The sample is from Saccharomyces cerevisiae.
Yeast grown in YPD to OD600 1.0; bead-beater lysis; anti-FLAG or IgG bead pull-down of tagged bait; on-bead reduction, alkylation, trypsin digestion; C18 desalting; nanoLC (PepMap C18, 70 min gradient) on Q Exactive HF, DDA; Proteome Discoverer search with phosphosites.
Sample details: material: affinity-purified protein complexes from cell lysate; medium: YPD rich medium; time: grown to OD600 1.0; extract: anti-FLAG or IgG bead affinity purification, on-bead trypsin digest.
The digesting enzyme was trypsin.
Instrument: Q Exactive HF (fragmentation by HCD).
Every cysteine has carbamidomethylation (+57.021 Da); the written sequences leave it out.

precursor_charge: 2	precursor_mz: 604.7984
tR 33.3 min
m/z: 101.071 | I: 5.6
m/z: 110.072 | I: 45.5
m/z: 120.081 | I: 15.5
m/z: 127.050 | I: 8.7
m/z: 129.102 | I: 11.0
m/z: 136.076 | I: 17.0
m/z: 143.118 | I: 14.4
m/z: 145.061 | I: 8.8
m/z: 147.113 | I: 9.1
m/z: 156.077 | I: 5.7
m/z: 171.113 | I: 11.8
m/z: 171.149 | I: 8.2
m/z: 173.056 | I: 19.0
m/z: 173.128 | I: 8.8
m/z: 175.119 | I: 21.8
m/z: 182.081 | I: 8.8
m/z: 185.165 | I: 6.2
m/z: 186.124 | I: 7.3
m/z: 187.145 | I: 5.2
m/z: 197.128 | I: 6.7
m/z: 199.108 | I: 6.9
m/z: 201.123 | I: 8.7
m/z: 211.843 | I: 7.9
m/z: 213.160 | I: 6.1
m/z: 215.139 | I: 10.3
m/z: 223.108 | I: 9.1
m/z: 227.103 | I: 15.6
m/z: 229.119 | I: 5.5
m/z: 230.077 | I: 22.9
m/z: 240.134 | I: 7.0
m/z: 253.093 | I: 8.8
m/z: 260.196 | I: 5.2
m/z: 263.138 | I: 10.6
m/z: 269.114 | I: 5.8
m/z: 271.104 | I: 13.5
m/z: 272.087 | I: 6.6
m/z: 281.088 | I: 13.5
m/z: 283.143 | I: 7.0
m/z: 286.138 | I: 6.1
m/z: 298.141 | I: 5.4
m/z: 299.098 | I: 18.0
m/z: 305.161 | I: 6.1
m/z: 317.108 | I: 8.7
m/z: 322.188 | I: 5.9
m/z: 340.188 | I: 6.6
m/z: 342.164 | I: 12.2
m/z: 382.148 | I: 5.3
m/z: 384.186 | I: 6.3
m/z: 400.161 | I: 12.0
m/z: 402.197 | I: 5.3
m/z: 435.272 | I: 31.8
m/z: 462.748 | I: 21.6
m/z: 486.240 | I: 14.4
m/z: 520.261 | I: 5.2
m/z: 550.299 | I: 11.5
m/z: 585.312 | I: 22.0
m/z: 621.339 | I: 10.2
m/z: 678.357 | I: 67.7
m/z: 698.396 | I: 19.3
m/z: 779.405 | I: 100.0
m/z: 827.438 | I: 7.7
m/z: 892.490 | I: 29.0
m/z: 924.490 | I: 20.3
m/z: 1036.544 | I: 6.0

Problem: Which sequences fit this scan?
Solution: GDGSLTGADLFR
Assignment confidence: secure, 99%

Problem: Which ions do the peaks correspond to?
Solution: immonium F 120.081 | a2 145.061 | b2 173.056 | internal-SL-CO 173.128 | y1 175.119 | internal-LT-CO 187.145 | internal-LT-H2O 197.128 | internal-SL 201.123 | internal-LT 215.139 | internal-DL 229.119 | b3 230.077 | b4-H2O 299.098 | y2-NH3 305.161 | b4 317.108 | y2 322.188 | y3 435.272 | y4 550.299 | y5 621.339 | y6 678.357 | y7 779.405 | y8 892.490 | y10 1036.544

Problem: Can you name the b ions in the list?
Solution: b2, b3 and b4.